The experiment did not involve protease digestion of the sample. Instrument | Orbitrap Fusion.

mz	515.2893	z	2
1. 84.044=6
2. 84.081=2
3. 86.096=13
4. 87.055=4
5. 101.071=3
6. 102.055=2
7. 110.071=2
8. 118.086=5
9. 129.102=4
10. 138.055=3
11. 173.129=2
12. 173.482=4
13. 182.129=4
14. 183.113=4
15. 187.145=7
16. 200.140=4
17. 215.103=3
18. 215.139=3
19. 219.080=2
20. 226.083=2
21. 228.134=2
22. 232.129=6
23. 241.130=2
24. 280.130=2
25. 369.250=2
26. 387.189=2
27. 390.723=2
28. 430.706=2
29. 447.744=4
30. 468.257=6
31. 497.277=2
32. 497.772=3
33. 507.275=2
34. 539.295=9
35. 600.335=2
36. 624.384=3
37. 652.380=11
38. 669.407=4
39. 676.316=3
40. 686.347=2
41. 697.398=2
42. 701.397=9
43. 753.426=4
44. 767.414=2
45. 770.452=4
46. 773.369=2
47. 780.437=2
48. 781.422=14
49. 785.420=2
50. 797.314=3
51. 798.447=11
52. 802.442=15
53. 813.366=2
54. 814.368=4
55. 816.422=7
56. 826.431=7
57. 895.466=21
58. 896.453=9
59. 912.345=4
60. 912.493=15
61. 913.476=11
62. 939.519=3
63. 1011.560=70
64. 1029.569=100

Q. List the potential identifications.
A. QVTRALENV
Chance of being right: 99%
Other contenders: n/a

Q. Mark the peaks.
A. 118.086 is y1, 232.129 is y2, 701.397 is y6, 802.442 is y7, 228.134 is b2, 669.407 is b6, 798.447 is b7, 912.493 is b8, 215.103 is y2-NH3, 785.420 is y7-NH3, 468.257 is b4-NH3, 539.295 is b5-NH3, 652.380 is b6-NH3, 780.437 is b7-H2O, 781.422 is b7-NH3, 390.723 is b7-H2O^2+, 895.466 is b8-NH3, 447.744 is b8-H2O^2+, 101.071 is a1, 200.140 is a2, 770.452 is a7, 1029.569 is precursor, 84.044 is imm E-H2O, 86.096 is imm L/I, 87.055 is imm N, 102.055 is imm E